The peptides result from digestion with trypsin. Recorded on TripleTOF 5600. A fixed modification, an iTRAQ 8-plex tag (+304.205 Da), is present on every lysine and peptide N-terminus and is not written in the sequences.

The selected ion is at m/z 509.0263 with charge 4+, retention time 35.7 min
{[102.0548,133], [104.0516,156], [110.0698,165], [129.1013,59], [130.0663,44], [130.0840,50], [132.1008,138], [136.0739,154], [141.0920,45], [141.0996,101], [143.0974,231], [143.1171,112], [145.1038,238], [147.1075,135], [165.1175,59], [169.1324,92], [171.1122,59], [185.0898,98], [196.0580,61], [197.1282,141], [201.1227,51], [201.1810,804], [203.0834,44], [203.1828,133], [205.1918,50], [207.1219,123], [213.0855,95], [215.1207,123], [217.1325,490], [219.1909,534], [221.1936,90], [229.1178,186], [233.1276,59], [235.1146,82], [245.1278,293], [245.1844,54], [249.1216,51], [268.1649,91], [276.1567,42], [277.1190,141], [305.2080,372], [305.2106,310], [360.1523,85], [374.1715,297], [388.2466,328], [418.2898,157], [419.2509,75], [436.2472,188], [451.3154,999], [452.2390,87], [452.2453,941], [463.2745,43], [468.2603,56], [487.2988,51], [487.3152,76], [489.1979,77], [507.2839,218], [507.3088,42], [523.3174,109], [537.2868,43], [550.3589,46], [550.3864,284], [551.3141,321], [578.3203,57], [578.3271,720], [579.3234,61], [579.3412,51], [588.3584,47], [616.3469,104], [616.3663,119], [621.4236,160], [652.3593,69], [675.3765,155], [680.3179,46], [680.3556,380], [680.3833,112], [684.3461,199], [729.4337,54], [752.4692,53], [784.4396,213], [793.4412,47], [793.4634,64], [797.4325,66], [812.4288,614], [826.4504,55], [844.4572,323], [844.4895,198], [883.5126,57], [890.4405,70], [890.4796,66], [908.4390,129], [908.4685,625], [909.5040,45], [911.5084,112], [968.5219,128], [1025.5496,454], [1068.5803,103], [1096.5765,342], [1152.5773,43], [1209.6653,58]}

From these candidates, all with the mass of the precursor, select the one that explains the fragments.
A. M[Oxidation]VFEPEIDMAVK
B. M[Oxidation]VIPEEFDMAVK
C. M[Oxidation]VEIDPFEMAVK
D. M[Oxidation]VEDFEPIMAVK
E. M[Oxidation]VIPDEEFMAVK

C, sequence M[Oxidation]VEIDPFEMAVK. Matched ions (b and y): 6 for A, 7 for B, 10 for C, 7 for D and 7 for E.

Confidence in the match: very strong
Peak labels:
immonium E	102.0548
immonium M	104.0516
whole tag	305.2106
int(DPF)	360.1523
int(PFE)	374.1715
y1	451.3154
b1	452.2453
b2-CH4SO	487.3152
int(DPFE)	489.1979
a2	523.3174
y2	550.3864
b2	551.3141
y3	621.4236
a3	652.3593
b3	680.3556
y4	752.4692
b4	793.4412
b5	908.4685
b7	1152.5773